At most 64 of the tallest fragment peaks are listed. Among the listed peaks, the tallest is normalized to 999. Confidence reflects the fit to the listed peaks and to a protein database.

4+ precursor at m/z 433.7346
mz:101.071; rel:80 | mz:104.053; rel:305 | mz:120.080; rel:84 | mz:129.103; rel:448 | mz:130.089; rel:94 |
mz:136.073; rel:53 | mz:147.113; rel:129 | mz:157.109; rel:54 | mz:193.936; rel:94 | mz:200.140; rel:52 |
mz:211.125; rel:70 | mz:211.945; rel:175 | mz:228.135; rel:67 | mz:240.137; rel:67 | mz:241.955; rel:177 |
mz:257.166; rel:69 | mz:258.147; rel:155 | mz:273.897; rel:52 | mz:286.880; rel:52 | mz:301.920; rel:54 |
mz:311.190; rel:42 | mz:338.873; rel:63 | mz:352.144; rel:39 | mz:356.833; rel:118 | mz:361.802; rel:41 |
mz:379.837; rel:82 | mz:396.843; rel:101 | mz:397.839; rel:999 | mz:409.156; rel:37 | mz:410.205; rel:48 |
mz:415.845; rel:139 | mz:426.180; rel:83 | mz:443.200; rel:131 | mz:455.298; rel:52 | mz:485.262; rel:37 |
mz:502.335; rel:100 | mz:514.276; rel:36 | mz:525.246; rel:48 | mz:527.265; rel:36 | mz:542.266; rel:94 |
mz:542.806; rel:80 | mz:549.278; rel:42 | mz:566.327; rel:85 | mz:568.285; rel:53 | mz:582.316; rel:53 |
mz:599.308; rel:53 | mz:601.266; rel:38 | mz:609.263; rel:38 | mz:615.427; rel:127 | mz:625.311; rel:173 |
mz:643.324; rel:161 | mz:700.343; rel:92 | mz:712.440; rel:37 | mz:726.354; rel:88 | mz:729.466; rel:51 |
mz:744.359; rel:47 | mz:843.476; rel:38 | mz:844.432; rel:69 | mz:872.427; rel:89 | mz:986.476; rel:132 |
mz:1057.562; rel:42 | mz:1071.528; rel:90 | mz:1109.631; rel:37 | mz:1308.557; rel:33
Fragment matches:
ion	m/z
y_1-H2O	129.103
immonium M	104.053
y_2-NH3	258.147
y_1	147.113
y_5	615.427
y_4	502.335
immonium Q	101.071
y_6	729.466
y_6-NH3	712.440
Matches:
- MGNDRVTTQNLKVQK, very likely, 90%
Mods: none
Elemental formula: C71H126N24O24S
Theoretical neutral mass: 1730.9098 Da
Precursor mass error: -0.3 ppm
Backbone bonds with an ion: 4 of 14
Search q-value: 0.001
Organism: Corynebacterium glutamicum

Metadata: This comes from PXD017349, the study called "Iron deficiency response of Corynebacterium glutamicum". Taxon: Corynebacterium glutamicum ATCC 13032. Conditions of this sample: strain: ATCC 13032; genotype: wild type; material: cells; medium: glucose minimal medium; time: late exponential phase; treatment: regular iron; dose: 36 µM iron. The digesting enzyme was trypsin. What were the spectra measured on? TripleTOF 6600.